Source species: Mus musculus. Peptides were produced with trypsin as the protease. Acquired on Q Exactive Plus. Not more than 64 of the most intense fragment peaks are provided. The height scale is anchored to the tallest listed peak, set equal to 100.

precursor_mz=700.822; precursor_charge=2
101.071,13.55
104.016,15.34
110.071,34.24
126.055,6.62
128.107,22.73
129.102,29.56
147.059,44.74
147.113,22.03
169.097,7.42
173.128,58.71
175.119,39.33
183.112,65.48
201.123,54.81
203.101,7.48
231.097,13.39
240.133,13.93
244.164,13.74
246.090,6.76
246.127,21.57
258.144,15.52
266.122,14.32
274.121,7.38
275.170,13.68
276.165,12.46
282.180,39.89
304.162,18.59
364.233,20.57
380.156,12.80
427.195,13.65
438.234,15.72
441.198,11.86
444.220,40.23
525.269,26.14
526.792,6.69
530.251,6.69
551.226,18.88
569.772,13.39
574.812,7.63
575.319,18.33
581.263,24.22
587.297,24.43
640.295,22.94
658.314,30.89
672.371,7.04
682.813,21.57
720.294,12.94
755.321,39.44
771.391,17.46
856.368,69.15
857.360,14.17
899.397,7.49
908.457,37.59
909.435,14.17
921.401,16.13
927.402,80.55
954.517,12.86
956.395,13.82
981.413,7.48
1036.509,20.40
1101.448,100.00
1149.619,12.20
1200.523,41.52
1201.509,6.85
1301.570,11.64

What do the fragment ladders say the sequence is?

For the precursor at m/z 700.822 in charge state 2+, the neutral mass is 1399.629 Da.

In the y series, reading runs from the C-terminus and begins at water plus a proton (19.018):
y1 147.113: +128.095 = K
y2 275.170: +128.057 = Q
y3 438.234: +163.064 = Y
y4 525.269: +87.035 = S
y5 640.295: +115.026 = D
y6 755.321: +115.026 = D
y7 856.368: +101.047 = T
y8 927.402: +71.034 = A
y? 1101.448: +174.046 = a gap consistent with S + S
y? 1200.523: +99.075 = V
y? 1301.570: +101.047 = T
MH+ - last y ion: 99.07 = V

These steps get as far as VTV(174.046 Da)ATDDSYQK, leaving the gaps open.

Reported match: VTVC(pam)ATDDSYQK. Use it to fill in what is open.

C(pam) weighs 174.046, for the gap of 174.046.
Calculated mass 1399.629 Da; observed 1399.629 Da.

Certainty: 90%
Peak annotations:
| m/z | ion |
|---|---|
| 1101.448 | y9 |
| 927.402 | y8 |
| 856.368 | y7 |
| 183.112 | b2-H2O |
| 173.128 | a2 |
| 201.123 | b2 |
| 1200.523 | y10 |
| 282.180 | b3-H2O |
| 755.321 | y6 |
| 129.102 | y1-H2O |
| 525.269 | y4 |
| 640.295 | y5 |
| 147.113 | y1 |
| 246.127 | int VC(pam)-CO |
| 551.226 | y9^2 |
| 438.234 | y3 |
| 258.144 | y2-NH3 |
| 275.170 | y2 |
| 101.071 | Imm-Q |
| 1301.570 | y11 |
| 274.121 | int VC(pam) |
| 246.090 | int C(pam)A |